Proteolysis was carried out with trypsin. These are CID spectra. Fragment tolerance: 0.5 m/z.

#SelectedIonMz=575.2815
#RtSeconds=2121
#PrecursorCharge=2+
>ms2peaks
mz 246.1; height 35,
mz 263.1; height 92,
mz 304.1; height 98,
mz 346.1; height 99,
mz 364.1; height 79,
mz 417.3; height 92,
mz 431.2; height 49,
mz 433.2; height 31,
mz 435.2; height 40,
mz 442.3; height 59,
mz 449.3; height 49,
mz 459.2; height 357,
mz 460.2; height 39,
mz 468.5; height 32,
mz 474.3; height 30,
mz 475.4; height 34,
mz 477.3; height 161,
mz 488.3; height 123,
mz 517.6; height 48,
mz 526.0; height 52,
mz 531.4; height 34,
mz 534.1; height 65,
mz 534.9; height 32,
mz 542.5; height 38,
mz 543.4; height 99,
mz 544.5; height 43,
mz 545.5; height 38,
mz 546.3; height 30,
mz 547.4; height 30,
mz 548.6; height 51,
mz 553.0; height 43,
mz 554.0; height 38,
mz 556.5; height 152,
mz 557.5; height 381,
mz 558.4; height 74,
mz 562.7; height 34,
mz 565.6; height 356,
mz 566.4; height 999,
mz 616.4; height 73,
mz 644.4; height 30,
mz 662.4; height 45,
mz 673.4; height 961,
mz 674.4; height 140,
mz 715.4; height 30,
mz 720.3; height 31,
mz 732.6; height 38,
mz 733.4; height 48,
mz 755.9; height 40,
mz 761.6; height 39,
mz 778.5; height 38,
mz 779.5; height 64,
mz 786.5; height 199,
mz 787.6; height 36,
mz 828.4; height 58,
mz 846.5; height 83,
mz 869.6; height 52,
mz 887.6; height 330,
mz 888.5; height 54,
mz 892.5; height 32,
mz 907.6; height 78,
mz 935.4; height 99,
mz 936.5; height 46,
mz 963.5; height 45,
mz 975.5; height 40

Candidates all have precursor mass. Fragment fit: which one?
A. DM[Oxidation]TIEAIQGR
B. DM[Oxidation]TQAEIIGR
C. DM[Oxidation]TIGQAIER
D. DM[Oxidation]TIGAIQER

C
The matched b and y ions number 9 for A, 6 for B, 16 for C and 13 for D.

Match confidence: 99%
Annotated peaks:
* 263.1 = b2
* 304.1 = y2
* 346.1 = b3-H2O
* 364.1 = b3
* 417.3 = y3
* 449.3 = a4
* 459.2 = b4-H2O
* 460.2 = b4-H2O M+1
* 477.3 = b4
* 488.3 = y4
* 566.4 = precursor-H2O 2+
* 616.4 = y5
* 644.4 = b6-H2O
* 662.4 = b6
* 673.4 = y6
* 674.4 = y6 M+1
* 715.4 = b7-H2O
* 733.4 = b7
* 786.5 = y7
* 787.6 = y7 M+1
* 828.4 = b8-H2O
* 846.5 = b8
* 869.6 = y8-H2O
* 887.6 = y8
* 888.5 = y8 M+1
* 975.5 = b9